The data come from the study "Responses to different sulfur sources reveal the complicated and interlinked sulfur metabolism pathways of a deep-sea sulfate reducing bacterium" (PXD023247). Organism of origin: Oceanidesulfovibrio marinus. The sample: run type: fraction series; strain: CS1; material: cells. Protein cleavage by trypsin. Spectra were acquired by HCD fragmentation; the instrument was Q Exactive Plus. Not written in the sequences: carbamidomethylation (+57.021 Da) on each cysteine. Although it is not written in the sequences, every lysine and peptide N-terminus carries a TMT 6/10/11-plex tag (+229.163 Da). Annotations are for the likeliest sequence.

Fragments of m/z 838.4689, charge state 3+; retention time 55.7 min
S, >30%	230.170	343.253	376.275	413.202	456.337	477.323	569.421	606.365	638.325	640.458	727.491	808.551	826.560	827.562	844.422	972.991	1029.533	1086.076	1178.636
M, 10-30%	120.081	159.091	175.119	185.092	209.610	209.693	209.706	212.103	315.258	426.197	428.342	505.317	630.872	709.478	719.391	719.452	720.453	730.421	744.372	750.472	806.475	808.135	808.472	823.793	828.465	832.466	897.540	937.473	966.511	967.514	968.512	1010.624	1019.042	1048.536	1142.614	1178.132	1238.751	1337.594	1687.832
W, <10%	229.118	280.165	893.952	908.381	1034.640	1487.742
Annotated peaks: none made
Likeliest peptide: unassigned
Observed mass: 2512.385 Da